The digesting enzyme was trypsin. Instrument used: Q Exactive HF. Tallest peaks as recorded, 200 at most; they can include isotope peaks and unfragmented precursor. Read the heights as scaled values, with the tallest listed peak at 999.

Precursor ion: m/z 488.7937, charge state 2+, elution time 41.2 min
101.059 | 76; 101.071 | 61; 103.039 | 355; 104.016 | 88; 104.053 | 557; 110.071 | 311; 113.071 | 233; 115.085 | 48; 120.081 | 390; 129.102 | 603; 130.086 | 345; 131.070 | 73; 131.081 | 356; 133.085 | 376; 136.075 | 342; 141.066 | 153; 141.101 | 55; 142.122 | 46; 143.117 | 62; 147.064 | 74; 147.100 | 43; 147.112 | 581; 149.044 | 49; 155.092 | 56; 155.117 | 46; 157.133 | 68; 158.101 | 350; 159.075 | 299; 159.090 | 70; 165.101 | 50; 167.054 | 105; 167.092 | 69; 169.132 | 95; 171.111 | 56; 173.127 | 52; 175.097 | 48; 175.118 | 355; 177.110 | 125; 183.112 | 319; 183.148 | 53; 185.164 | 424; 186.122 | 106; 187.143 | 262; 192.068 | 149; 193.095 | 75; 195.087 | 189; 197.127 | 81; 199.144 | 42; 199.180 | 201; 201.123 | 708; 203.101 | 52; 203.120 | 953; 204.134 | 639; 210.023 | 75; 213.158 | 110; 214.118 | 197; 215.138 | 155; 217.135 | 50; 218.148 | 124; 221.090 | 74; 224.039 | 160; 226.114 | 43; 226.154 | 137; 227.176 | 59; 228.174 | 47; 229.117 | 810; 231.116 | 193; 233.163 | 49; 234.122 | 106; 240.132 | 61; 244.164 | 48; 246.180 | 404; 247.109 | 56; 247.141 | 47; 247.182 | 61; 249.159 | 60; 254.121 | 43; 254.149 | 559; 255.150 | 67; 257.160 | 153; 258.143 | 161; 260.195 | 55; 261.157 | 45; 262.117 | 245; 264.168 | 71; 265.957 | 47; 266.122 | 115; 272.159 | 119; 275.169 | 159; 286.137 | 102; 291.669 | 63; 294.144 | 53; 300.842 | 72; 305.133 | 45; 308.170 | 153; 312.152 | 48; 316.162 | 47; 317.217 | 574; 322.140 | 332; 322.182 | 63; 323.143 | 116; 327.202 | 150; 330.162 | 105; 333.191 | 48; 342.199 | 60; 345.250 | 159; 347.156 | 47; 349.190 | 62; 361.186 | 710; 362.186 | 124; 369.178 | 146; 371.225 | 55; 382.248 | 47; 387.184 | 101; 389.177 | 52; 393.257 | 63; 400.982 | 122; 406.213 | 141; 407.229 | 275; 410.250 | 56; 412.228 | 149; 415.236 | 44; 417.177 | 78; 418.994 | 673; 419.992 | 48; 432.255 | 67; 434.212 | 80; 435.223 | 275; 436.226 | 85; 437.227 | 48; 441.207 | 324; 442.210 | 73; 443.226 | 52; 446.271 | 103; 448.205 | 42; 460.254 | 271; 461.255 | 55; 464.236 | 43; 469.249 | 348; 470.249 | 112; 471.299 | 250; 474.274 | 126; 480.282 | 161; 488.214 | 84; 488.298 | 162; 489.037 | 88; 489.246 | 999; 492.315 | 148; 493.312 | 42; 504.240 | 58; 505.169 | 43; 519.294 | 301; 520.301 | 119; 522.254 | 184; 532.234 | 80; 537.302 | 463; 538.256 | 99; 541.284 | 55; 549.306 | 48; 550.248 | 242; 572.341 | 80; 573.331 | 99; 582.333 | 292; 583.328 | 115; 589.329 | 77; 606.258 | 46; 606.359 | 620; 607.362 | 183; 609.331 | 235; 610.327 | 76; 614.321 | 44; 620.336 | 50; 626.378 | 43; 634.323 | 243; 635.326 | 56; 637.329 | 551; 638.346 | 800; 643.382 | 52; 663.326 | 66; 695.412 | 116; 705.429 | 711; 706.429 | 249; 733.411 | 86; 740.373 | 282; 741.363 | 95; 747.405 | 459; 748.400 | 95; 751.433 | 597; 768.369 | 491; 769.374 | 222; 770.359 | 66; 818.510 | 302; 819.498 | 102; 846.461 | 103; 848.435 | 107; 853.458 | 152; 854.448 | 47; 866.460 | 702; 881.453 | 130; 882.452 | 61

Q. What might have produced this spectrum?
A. GTLVNFVVK
How sure: 99%

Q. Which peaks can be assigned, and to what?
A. 147.112 = y1 +K | 246.180 = y2 +V | 345.250 = y3 +V | 492.315 = y4 +F | 606.359 = y5 +N | 705.429 = y6 +V | 818.510 = y7 +L | 159.075 = b2 +GT | 272.159 = b3 +L | 371.225 = b4 +V | 129.102 = y1-H2O | 130.086 = y1-NH3 | 589.329 = y5-NH3 | 141.066 = b2-H2O | 254.149 = b3-H2O | 614.321 = b6-H2O | 131.081 = a2 | 244.164 = a3 | 480.282 = p-NH3++ | 120.081 = Imm-F | 247.182 = y2 M+1 | 255.150 = b3-H2O M+1 | 607.362 = y5 M+1 | 706.429 = y6 M+1
Probable second peptide in the scan: MVIDLGMAK (2+), giving 218.148 = y2 | 231.116 = b2 | 349.190 = y3 | 406.213 = y4 | 519.294 = y5 | 634.323 = y6 | 747.405 = y7